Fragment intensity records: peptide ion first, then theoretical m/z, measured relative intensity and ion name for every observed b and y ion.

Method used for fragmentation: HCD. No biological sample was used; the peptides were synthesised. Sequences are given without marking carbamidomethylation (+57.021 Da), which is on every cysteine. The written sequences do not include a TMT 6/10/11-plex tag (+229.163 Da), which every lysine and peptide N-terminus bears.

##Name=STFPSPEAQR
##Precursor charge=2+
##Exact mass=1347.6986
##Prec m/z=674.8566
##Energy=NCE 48
m/z (Th),intensity,label
175.119,999,y1
303.178,120,y2
317.202,679,b1
374.215,709,y3
418.250,919,b2
503.257,30,y4
565.318,879,b3
600.310,200,y5
662.371,50,b4
687.342,60,y6
749.403,290,b5
784.395,240,y7
931.463,60,y8
975.498,40,b7
1032.511,20,y9

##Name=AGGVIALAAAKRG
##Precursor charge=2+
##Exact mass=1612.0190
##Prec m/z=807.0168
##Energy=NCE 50
m/z (Th),intensity,label
232.140,40,y2
301.207,150,b1
358.229,999,b2
415.250,400,b3
458.301,150,y7^2
514.319,300,b4
627.403,170,b5
628.406,30,y11^2
698.440,200,b6
811.524,50,b7
882.561,30,b8
915.594,30,y7
986.631,50,y8

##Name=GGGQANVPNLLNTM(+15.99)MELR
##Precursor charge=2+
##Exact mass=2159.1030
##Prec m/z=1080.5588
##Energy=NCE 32
m/z (Th),intensity,label
175.119,180,y1
287.192,80,b1
288.203,190,y2
344.213,60,b2
401.235,80,b3
417.246,50,y3
529.293,230,b4
600.330,200,b5
695.321,20,y5
714.373,679,b6
796.369,40,y6
813.442,999,b7
910.412,50,y7
1023.496,30,y8
1024.537,90,b9
1136.580,20,y9
1137.621,110,b10
1250.705,70,b11
1347.676,220,y11
1364.748,30,b12
1446.744,20,y12
1465.796,20,b13
1560.787,20,y13

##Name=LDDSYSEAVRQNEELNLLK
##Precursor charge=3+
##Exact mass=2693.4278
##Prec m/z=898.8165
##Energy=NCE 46
m/z (Th),intensity,label
343.254,370,b1
376.276,999,y1
458.281,609,b2
489.360,360,y2
573.308,999,b3
602.444,130,y3
660.340,380,b4
683.346,30,b10^2
716.487,100,y4
804.397,30,b12^2
823.404,230,b5
829.571,40,y5
868.918,30,b13^2
910.436,140,b6
933.439,30,b14^2
1039.478,250,b7
1047.003,30,b16^2
1110.515,180,b8
1209.584,70,b9

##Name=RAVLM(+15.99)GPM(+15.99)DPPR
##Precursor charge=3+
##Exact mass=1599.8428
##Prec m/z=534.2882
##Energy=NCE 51
m/z (Th),intensity,label
175.119,789,y1
193.639,120,b1^2
229.158,90,b2^2
272.172,170,y2
278.692,80,b3^2
335.234,80,b4^2
369.224,999,y3
386.271,60,b1
408.752,30,b5^2
437.263,50,b6^2
457.308,50,b2
556.377,90,b3
669.461,90,b4
873.518,10,b6

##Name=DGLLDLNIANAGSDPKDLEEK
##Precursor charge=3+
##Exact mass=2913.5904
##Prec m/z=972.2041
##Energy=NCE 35
m/z (Th),intensity,label
345.197,90,b1
376.276,100,y1
402.219,60,b2
505.318,70,y2
515.303,120,b3
628.387,90,b4
634.361,40,y3
658.895,999,y7^2
716.408,30,y8^2
743.414,350,b5
747.445,130,y4
759.924,20,y9^2
788.435,20,y10^2
823.954,30,y11^2
856.498,100,b6
862.472,60,y5
880.975,30,y12^2
916.494,40,y13^2
970.541,250,b7
1027.070,10,b16^2
1030.057,10,y15^2
1083.625,100,b8
1084.584,60,b17^2
1086.599,40,y16^2
1144.113,20,y17^2
1154.662,60,b9
1200.655,10,y18^2
1205.647,20,b19^2
1268.705,50,b10
1270.168,10,b20^2
1285.708,10,y20^2
1316.783,120,y7
1339.742,30,b11
1396.763,20,b12
1431.810,10,y8
1518.842,10,y9
1575.863,20,y10
1598.822,170,b14
1646.900,10,y11
1760.943,20,y12
1831.980,10,y13

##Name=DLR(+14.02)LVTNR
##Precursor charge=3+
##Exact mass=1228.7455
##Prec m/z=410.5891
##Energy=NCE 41
m/z (Th),intensity,label
175.119,460,y1
289.162,70,y2
314.703,230,b3^2
345.197,999,b1
371.245,90,b4^2
390.210,330,y3
420.779,80,b5^2
443.285,569,y7^2
458.281,180,b2
489.278,340,y4
528.324,50,b7^2
602.362,430,y5